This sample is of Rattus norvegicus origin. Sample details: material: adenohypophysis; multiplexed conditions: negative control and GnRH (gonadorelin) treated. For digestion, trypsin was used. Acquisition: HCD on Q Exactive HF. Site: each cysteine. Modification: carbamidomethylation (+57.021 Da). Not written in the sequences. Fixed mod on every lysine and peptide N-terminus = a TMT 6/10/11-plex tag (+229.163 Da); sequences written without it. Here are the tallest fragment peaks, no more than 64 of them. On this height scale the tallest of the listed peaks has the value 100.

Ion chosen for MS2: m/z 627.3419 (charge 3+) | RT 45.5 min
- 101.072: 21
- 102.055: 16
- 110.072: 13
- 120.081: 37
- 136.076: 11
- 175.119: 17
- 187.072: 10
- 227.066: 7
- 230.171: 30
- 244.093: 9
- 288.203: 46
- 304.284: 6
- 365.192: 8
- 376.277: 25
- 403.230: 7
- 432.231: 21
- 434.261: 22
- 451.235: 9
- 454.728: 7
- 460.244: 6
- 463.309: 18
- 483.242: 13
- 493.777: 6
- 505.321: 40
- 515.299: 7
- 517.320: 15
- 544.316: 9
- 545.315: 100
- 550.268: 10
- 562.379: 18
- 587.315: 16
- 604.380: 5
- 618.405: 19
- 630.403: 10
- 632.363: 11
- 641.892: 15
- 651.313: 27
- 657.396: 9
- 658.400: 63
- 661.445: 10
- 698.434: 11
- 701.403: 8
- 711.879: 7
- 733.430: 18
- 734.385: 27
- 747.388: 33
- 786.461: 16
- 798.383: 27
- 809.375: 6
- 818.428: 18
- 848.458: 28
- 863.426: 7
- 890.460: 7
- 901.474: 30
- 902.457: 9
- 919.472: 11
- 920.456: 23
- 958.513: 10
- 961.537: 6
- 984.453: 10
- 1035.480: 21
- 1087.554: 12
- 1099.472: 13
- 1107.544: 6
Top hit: GFPTDATLDDIKE
Reliability: very strong, 99%
Other contenders: n/a
Modified residues: only the fixed ones; Calculated mass: 1878.9981 Da; Precursor error: +3.1 ppm; Matched intensity: 29%; Observed mass: 1879.004 Da; Residues whose order the peaks leave open: G1-F2, P3-T4, K12-E13
Peak labels:
y2+: 505.321
imm(F): 120.081
b5+: 747.388
intact tag: 230.171
b7-H2O+: 901.474
y5+: 848.458
b2+: 434.261
y3+: 618.405
y4+: 733.430
b6+: 818.428
imm(E): 102.055
b7+: 919.472
b4+: 632.363
DDIK internal: 701.403
y6+: 961.537